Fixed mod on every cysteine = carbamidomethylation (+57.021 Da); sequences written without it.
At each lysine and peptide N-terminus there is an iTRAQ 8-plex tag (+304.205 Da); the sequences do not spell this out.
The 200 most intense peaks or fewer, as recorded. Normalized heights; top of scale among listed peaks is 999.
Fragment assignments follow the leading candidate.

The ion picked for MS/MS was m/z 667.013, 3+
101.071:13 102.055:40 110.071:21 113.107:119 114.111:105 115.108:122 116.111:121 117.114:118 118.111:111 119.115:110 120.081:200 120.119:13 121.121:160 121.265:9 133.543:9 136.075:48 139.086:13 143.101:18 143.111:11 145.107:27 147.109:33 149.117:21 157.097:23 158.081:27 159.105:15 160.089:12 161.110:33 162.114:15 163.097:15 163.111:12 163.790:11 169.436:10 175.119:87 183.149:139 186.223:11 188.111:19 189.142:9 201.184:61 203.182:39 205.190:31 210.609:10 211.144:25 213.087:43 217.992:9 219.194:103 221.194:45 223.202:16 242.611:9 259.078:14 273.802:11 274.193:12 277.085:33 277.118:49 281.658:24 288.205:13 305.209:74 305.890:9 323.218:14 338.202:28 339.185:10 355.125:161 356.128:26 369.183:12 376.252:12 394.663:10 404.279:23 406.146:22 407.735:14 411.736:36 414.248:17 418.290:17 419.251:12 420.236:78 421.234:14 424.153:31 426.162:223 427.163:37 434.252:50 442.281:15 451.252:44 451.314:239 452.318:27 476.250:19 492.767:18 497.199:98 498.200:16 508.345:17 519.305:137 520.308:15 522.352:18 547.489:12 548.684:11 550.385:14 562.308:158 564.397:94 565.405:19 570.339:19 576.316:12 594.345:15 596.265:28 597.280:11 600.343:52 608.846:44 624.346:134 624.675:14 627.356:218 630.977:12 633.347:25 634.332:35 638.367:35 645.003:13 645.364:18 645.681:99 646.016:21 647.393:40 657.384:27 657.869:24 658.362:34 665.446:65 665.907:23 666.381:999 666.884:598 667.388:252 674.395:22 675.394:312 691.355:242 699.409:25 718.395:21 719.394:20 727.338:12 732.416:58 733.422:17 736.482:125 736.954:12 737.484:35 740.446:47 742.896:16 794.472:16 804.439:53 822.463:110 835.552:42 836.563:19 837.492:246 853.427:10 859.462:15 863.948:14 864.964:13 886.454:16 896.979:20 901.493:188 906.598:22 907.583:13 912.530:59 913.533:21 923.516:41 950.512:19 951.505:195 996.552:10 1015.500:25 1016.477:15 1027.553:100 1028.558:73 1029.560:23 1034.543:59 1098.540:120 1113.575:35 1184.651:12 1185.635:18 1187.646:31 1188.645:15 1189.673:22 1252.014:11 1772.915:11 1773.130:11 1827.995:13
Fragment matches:
* 101.07 = imm Q
* 102.06 = imm E
* 113.11 = reporter ion
* 114.11 = reporter ion
* 115.11 = reporter ion
* 116.11 = reporter ion
* 117.11 = reporter ion
* 118.11 = reporter ion
* 119.12 = reporter ion
* 120.12 = reporter ion
* 121.12 = reporter ion
* 175.12 = y1
* 305.21 = cleaved tag
* 419.25 = y9-CH4SO++
* 424.15 = int FEM[+15.9949]
* 434.25 = b1
* 451.25 = y9++
* 562.31 = b2
* 627.36 = y7-CH4SO
* 634.33 = y6
* 645.68 = prec-CH4SO+++
* 646.02 = prec-CH4SO+++ M+1
* 647.39 = a3
* 657.38 = b3-H2O
* 658.36 = b3-NH3
* 675.39 = b3
* 691.36 = y7
* 794.47 = a4
* 804.44 = y8
* 822.46 = b4
* 837.49 = y9-CH4SO
* 901.49 = y9
* 923.52 = a5
* 951.51 = b5
* 1034.54 = b6-CH4SO
* 1098.54 = b6
* 1113.58 = y11-CH4SO
ID: EQIFEM[+15.9949]PIGGAAIM[+15.9949]R, 0.99
Elemental formula: C80[13C]7H143N22[15N]O26S2
Share of listed intensity explained: 36%
Backbone bonds with an ion: 10 of 14
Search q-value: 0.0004
Protein: Photosystem I reaction center subunit II (psaD, A0A6B9XSC4)
Position in protein: 38-52
Taxon: Phaeodactylum tricornutum
Observed mass: 1998.017 Da

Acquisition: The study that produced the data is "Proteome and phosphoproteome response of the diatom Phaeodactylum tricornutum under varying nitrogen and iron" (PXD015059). Material from Phaeodactylum tricornutum was analysed. Sample details: material: cells. Enzyme: trypsin. Recorded on LTQ Orbitrap Velos.